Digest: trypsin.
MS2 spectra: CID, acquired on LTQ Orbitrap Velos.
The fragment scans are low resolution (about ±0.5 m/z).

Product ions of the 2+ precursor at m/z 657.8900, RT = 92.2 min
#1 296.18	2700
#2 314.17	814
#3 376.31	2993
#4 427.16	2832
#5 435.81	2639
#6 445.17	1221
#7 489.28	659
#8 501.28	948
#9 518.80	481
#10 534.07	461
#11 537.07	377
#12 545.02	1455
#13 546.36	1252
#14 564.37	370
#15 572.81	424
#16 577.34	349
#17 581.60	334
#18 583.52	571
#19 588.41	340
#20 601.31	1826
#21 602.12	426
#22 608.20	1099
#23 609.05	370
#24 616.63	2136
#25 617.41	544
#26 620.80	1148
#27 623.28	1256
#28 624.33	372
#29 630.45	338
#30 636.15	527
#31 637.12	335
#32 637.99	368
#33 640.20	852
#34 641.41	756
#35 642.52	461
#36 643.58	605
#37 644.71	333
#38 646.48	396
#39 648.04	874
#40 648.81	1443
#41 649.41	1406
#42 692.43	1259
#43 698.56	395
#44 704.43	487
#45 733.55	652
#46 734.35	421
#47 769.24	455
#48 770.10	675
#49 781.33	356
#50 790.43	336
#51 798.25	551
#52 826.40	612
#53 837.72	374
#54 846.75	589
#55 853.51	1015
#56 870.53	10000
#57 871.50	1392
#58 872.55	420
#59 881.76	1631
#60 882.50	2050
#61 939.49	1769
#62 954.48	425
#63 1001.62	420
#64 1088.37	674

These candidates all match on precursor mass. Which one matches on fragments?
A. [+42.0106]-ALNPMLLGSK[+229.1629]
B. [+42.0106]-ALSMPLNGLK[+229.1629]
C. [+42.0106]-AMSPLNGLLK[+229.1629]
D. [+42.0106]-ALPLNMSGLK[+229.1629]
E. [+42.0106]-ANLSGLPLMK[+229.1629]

[+42.0106]-ALSMPLNGLK[+229.1629], option B. Number of matched b and y ions: 5 for A, 15 for B, 6 for C, 9 for D and 4 for E.

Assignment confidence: firm, 99%
Interpreted peaks: 376.31: y1, 489.28: y2, 546.36: y3, 870.53: y6, 435.81: y6++, 1001.62: y7, 501.28: y7++, 545.02: y8++, 601.31: y9++, 314.17: b3, 445.17: b4, 826.40: b8, 939.49: b9, 853.51: y6-NH3, 296.18: b3-H2O, 427.16: b4-H2O, 648.81: parent-H2O++, 871.50: y6 M+1